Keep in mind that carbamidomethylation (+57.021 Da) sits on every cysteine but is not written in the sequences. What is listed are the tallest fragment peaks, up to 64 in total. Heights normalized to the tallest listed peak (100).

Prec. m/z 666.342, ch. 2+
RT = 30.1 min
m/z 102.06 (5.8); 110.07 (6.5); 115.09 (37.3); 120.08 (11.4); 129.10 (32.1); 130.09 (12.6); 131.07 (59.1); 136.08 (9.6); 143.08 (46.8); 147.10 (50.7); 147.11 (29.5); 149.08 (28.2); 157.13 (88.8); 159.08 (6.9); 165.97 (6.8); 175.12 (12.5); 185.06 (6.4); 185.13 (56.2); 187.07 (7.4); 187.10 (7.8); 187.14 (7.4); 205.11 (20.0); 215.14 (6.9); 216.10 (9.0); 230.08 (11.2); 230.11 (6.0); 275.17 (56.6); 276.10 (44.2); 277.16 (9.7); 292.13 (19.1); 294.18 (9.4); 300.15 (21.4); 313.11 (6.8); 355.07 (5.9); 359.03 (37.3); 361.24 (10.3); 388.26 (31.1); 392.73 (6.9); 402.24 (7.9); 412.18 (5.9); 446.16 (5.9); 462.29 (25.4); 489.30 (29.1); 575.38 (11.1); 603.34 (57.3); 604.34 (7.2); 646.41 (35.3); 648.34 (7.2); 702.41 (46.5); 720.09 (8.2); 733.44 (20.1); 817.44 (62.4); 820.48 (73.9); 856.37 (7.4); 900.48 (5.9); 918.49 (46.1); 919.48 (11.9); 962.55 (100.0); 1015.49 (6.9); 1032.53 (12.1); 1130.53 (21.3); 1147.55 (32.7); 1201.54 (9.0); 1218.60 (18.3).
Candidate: LADNTDVNTIGAK - 99%
Calculated mass: 1330.6729 Da
Bond coverage: 11 of 12
Organism: Bacillus amyloliquefaciens
Peak labels: a_2 at 157.13, y_8 at 817.44, y_6 at 603.34, y_3 at 275.17, b_2 at 185.13, y_7 at 702.41, y_9 at 918.49, y_11 at 1147.55, y_1-H2O at 129.10, y_4 at 388.26, y_1 at 147.11, y_5 at 489.30, b_3 at 300.15, y_11-NH3 at 1130.53, y_12 at 1218.60, y_1-NH3 at 130.09, y_10 at 1032.53, internal DN at 230.08, internal NT at 216.10, internal AD at 187.07, internal TI-CO at 187.14, internal AD-CO at 159.08, internal TI at 215.14, y_9-H2O at 900.48

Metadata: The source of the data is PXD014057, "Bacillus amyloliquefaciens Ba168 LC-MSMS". The material is from Bacillus amyloliquefaciens. Sample conditions: strain: Ba168 (CGMCC 6462); material: culture supernatant proteins; medium: inorganic nitrogen medium (glucose, ammonium sulfate); time: 72 h; extract: ammonium sulfate precipitate, tryptic digest. Protein digestion was performed with trypsin. Data acquired on Q Exactive.